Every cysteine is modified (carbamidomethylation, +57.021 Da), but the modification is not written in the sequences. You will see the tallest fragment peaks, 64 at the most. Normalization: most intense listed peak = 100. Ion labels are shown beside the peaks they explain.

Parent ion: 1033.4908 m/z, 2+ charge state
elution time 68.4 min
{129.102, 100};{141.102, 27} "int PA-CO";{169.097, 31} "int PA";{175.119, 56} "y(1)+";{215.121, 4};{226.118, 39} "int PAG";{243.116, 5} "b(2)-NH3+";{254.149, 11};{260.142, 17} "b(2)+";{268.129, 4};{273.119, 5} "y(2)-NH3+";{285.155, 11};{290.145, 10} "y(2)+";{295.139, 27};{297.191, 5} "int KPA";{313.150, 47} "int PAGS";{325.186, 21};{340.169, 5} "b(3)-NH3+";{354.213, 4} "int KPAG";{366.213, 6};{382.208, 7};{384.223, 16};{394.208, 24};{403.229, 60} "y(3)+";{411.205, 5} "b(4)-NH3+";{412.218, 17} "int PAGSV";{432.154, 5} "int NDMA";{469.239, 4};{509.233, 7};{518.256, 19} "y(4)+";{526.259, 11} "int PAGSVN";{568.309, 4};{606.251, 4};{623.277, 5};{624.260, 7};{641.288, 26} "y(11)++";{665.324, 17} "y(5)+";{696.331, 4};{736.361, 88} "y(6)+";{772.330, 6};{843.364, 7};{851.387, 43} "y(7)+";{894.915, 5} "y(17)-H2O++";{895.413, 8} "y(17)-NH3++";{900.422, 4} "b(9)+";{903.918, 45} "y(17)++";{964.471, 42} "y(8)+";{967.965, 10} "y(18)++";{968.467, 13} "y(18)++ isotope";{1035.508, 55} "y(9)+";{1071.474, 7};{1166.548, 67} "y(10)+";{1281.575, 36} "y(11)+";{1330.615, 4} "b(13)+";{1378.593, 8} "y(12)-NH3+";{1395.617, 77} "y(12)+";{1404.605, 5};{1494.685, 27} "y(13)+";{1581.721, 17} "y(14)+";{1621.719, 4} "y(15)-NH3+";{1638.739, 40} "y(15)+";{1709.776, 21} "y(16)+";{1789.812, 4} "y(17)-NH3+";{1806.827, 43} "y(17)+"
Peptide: MKPAGSVNDMALDAFDLDR
Est. probability: 0.99
Mods: none
Molecular formula: C87H140N24O30S2
Precursor error: +3.0 ppm
Cleavages seen: 18 of 18
Protein match: Ena/VASP-like protein (EVL, Q9UI08)
Position in protein: 364-382
Taxon: Homo sapiens
Precursor neutral mass: 2064.967 Da

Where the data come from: The sample under study is from Homo sapiens. Recorded for this sample: clinical group: histologically normal; time: adult; material: CD8+ T cells; extract: basic reversed-phase peptide fractionation; method: basic reversed-phase fractionation, LTQ Orbitrap Elite; fraction: 13. The digest was prepared with trypsin. The peptide ions were fragmented by HCD.